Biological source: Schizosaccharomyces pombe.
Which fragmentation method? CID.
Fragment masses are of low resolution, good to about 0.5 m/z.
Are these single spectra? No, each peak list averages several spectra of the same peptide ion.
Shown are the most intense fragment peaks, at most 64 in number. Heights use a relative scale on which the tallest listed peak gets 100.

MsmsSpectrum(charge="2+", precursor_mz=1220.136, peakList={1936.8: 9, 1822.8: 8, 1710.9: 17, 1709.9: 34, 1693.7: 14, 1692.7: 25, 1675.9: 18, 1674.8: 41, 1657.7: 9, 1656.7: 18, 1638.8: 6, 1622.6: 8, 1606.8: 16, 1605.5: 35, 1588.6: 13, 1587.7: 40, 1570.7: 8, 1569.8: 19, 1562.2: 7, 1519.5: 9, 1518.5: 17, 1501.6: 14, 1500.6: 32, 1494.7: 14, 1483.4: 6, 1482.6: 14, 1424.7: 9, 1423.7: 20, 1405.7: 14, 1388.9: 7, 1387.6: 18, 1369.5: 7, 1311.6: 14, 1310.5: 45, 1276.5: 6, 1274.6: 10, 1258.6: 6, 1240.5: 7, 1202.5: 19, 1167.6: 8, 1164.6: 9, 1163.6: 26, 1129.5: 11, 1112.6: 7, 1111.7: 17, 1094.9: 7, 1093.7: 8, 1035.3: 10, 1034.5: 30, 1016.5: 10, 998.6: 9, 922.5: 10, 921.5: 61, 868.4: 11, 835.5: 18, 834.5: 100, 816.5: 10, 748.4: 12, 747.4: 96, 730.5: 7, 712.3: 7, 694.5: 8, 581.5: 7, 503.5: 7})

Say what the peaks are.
{"y4": 503.5, "b7": 730.5, "y6": 747.4, "y6 isotope": 748.4, "y7-H2O": 816.5, "y7": 834.5, "y7 isotope": 835.5, "y8": 921.5, "y8 isotope": 922.5, "b10-H2O": 998.6, "b10": 1016.5, "y9": 1034.5, "y9 isotope": 1035.3, "b11": 1129.5, "y10": 1163.6, "y10 isotope": 1164.6, "b12-H2O": 1258.6, "b12": 1276.5, "y11": 1310.5, "y11 isotope": 1311.6, "b13-H2O": 1387.6, "b13-NH3": 1388.9, "b13": 1405.7, "y12": 1423.7, "y12 isotope": 1424.7, "y13": 1494.7, "b15-H2O": 1587.7, "b15-H2O isotope": 1588.6, "y14": 1622.6, "b16-H2O": 1674.8, "b16": 1692.7, "b16 isotope": 1693.7, "y15": 1709.9, "y15 isotope": 1710.9, "y16": 1822.8, "b18": 1936.8}

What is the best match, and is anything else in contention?
TVSDLTISQAIFELSSPFLENK
Reliability: 0.99
Not ruled out: none in contention

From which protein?
26S proteasome regulatory subunit rpn7 (rpn7, Q10335), residues 7 to 28.

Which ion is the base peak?
The signal at m/z 834.5 is annotated y7: the last 7 residues (SPFLENK), charge 1+.

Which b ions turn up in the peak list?
b7, b10, b11, b12, b13, b16 and b18.

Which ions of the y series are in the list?
y4, y6, y7, y8, y9, y10, y11, y12, y13, y14, y15 and y16.